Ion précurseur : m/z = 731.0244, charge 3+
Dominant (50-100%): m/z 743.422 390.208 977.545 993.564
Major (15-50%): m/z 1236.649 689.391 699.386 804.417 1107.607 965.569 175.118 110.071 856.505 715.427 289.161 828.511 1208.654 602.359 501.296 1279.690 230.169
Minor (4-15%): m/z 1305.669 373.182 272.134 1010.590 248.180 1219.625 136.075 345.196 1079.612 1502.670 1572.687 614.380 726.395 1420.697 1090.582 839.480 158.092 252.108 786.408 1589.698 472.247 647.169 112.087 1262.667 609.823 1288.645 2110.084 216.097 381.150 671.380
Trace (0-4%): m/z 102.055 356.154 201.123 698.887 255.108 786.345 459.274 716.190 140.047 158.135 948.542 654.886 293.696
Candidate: [TMT6plex]-DRLEIHNEC[Trioxidation]DSLVTNR
Reliability: very likely
PTMs: a TMT 6/10/11-plex tag on the N-terminus and trioxidation on C9 | Chemical formula: C85[13C]4H148N27[15N]O34S | Calculated monoisotopic mass: 2190.0538 Da | Mass error: -1.1 ppm | Backbone bonds with an ion: 14 of 15 | Source protein: Perlecan-like protein (NEMVEDRAFT_v1g213715, A7SKK7) | Protein's organism: Nematostella vectensis | Measured neutral mass: 2190.051 Da | Order not shown by the fragments: L12-V13
Peak assignments:
m/z 102.055: imm. E
m/z 110.071: imm. H
m/z 112.087: imm. R-NH3
m/z 158.092: y1-NH3
m/z 175.118: y1
m/z 201.123: int SL
m/z 216.097: int TN
m/z 230.169: tag ion
m/z 252.108: int HN
m/z 272.134: y2-NH3
m/z 289.161: y2
m/z 345.196: b1
m/z 373.182: y3-NH3
m/z 381.150: int HNE
m/z 390.208: y3
m/z 472.247: y4-NH3
m/z 501.296: b2
m/z 602.359: y5
m/z 609.823: b8-H2O^2+
m/z 614.380: b3
m/z 671.380: y6-H2O
m/z 689.391: y6
m/z 715.427: a4
m/z 726.395: b4-NH3
m/z 743.422: b4
m/z 786.345: b11-H2O^2+
m/z 786.408: y7-H2O
m/z 804.417: y7
m/z 828.511: a5
m/z 839.480: b5-NH3
m/z 856.505: b5
m/z 965.569: a6
m/z 993.564: b6
m/z 1079.612: a7
m/z 1090.582: b7-NH3
m/z 1107.607: b7
m/z 1208.654: a8
m/z 1219.625: b8-NH3
m/z 1236.649: b8
m/z 1502.670: b10
m/z 1572.687: b11-NH3
m/z 1589.698: b11

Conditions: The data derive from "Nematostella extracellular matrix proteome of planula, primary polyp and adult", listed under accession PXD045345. Sample organism: Nematostella vectensis. Recorded for this sample: material: decellularized mesoglea (extracellular matrix). The peptides come from proteins digested with trypsin. What were the spectra measured on? Q Exactive.